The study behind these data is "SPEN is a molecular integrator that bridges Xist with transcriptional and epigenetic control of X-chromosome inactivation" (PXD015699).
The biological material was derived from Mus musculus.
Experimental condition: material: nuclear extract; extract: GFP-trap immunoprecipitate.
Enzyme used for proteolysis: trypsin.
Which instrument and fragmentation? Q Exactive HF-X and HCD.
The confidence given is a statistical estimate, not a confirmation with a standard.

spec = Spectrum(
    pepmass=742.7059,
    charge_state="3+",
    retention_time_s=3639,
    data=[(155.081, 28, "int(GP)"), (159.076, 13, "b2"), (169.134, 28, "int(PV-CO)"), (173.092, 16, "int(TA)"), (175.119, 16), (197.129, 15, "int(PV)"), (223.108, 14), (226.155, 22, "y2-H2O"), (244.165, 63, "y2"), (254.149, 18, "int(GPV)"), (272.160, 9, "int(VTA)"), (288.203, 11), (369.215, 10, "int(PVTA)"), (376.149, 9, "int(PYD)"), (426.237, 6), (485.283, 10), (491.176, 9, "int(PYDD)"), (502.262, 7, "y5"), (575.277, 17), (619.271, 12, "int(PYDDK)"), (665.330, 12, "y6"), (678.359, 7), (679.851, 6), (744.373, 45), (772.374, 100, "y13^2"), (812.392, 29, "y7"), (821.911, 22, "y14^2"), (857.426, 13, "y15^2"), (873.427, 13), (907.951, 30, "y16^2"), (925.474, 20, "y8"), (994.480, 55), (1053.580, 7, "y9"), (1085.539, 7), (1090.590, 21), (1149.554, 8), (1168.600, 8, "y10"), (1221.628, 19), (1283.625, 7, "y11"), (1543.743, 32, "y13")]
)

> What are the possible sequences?
1. SAGPVTAVPYDDKIFYNSGPK (99%)